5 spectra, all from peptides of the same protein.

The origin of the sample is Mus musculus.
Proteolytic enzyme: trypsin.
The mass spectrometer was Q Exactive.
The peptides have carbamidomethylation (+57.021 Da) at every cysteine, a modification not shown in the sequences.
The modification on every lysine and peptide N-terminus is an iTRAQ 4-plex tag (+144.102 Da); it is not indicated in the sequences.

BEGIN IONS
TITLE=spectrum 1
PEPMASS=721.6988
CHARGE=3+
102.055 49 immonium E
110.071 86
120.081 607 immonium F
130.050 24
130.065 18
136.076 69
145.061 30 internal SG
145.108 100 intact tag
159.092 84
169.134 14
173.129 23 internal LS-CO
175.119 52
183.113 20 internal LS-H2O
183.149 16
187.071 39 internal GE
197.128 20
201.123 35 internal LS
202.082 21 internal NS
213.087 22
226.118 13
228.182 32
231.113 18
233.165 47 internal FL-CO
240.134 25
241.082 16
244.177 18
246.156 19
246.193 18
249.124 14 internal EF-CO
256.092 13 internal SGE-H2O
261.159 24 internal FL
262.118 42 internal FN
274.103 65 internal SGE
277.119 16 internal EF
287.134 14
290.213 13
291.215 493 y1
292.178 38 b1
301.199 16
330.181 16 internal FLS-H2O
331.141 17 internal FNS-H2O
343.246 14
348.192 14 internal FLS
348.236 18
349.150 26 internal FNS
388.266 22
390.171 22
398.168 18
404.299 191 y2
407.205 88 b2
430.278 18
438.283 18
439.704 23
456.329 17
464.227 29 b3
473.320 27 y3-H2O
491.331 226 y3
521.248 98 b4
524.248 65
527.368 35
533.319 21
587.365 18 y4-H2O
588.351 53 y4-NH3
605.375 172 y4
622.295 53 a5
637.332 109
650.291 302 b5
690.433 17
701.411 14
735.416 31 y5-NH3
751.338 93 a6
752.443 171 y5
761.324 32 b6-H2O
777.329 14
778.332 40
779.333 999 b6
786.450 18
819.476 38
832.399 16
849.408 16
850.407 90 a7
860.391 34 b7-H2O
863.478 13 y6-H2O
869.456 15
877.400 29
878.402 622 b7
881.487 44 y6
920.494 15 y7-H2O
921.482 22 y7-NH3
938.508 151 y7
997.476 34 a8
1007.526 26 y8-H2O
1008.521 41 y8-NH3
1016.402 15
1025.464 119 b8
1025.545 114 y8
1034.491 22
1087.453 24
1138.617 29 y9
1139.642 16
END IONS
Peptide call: FDGGEEVFLSGEFNSLK
How sure: 99%

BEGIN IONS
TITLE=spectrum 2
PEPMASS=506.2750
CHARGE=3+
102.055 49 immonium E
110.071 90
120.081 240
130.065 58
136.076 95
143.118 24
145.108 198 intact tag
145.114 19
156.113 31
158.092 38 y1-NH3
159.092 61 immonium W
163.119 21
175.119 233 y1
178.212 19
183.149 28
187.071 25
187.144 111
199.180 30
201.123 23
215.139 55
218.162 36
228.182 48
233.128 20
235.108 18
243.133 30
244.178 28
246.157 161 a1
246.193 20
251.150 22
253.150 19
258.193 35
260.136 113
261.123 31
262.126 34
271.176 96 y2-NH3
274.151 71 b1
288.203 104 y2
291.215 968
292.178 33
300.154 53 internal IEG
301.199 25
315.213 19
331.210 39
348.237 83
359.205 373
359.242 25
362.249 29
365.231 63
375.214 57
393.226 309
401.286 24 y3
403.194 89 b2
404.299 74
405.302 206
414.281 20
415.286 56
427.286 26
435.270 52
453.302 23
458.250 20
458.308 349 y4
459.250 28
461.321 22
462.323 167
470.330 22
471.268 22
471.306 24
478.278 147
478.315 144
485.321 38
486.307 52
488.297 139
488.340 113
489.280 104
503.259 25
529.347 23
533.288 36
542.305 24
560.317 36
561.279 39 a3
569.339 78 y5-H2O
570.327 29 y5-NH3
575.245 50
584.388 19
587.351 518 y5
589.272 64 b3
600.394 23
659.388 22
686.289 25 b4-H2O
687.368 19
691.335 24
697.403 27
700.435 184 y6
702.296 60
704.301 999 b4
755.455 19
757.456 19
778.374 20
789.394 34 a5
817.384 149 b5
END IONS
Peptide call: EEWDIIEGLIR
How sure: 99%

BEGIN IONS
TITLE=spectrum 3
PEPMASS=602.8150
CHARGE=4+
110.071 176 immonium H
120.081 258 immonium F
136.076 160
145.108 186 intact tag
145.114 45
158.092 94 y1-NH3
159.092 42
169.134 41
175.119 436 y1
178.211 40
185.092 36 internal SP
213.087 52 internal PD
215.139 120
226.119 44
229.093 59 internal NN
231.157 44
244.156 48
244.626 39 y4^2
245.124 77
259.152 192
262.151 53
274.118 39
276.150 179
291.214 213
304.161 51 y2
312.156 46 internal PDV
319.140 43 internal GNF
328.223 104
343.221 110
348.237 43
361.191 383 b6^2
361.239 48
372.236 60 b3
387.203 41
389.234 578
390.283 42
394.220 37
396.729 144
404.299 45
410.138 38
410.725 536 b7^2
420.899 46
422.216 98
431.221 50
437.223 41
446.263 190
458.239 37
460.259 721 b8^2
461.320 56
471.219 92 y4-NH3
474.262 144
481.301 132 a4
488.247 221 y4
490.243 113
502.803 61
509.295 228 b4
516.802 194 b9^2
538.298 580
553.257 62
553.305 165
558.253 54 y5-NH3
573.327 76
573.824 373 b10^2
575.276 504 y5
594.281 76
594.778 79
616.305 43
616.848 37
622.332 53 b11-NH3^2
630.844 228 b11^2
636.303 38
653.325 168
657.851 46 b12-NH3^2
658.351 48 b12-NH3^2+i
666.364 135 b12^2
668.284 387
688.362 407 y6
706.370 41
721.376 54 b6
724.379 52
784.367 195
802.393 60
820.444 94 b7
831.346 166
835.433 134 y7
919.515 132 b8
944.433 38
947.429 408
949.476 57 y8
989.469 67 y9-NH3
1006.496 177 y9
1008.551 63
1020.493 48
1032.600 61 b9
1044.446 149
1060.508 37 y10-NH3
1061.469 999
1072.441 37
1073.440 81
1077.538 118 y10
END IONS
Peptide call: VAGHPDVVINNAAGNFISPSER
How sure: 99%

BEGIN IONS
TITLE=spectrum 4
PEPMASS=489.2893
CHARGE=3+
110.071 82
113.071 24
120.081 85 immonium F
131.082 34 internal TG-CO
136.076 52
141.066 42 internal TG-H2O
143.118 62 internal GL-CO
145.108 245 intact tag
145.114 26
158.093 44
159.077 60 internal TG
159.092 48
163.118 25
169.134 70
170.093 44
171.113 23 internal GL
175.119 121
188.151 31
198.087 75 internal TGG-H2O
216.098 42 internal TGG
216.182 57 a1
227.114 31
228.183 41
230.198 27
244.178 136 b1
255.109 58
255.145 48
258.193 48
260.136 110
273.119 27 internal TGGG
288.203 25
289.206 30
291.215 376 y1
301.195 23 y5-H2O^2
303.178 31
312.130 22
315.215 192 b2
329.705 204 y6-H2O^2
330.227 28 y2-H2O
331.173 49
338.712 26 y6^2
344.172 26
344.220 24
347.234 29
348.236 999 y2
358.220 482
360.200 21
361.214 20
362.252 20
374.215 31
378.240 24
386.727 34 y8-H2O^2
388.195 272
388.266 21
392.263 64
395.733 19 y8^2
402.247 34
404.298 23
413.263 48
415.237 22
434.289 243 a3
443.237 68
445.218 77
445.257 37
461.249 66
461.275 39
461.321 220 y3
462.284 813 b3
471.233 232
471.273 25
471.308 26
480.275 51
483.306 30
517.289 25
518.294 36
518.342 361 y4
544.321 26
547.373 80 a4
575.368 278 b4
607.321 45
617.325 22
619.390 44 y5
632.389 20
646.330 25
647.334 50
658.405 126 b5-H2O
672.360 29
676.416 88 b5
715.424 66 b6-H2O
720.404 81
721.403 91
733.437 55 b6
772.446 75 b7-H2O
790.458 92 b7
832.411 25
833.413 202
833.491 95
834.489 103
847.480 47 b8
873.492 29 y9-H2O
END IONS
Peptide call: VAFITGGGTGLGK
How sure: 99%

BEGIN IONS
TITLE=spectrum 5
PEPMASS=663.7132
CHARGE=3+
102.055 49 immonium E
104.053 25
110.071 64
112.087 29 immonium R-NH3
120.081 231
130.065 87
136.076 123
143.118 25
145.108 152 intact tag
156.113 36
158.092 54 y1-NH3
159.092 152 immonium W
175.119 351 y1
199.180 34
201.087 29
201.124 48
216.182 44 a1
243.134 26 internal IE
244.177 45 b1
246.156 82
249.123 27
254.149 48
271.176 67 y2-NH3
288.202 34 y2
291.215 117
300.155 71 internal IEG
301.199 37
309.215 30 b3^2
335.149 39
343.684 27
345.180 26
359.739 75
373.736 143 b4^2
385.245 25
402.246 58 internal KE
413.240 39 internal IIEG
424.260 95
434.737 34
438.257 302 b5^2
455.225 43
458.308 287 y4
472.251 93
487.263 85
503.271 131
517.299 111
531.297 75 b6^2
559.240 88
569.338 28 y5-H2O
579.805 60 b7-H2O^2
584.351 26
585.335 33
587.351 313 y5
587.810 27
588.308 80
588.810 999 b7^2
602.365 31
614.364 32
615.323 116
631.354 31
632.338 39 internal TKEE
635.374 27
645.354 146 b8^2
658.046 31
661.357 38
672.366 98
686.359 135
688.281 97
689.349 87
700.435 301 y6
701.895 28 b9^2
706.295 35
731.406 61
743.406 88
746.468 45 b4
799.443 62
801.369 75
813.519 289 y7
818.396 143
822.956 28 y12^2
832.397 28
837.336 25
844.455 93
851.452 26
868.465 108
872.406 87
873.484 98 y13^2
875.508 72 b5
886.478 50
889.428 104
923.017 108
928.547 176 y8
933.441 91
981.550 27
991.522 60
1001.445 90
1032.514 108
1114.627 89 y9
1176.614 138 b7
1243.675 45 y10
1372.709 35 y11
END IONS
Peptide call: VTKEEWDIIEGLIR
How sure: 99%

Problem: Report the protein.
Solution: 2,4-dienoyl-CoA reductase [(3E)-enoyl-CoA-producing], mitochondrial (Decr1, Q9CQ62).

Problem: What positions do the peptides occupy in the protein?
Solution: VAFITGGGTGLGK (61-73), VAGHPDVVINNAAGNFISPSER (134-155), FDGGEEVFLSGEFNSLK (299-315), VTKEEWDIIEGLIR (317-330), EEWDIIEGLIR (320-330).

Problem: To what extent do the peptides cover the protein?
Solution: Of 335 residues, they cover 66 (20%).